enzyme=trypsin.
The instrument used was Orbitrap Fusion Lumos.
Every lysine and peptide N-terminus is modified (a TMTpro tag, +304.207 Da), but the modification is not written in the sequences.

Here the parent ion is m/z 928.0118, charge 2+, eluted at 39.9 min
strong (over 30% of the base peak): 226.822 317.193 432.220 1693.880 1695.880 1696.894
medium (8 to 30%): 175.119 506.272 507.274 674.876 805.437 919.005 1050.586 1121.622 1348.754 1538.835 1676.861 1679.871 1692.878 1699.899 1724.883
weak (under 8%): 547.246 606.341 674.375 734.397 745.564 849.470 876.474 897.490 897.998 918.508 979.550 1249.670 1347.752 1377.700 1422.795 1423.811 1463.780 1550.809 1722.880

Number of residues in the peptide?
12 residues long.

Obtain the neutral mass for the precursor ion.
Subtract 1.00728 from the m/z and multiply the result by 2: 1854.009 Da.

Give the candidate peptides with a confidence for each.
SDVQAAKDDAAR
Estimated confidence: 99%
Lower-ranked matches: none

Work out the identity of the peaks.
432.22 y4, 317.19 y3, 1348.75 y10, 919.01 prec-H2O^2, 507.27 b2, 674.88 y10^2, 1538.84 b9, 1121.62 y8, 175.12 y1, 1050.59 y7, 805.44 b5, 734.40 b4, 547.25 y5, 606.34 b3, 1249.67 y9, 1423.81 b8, 1463.78 y11, 876.47 b6, 979.55 y6

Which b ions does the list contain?
b2, b3, b4, b5, b6, b8 and b9.

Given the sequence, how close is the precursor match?
Calculated m/z: 928.0119; error: -0.1 ppm.

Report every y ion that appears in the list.
y1, y3, y4, y5, y6, y7, y8, y9, y10 and y11.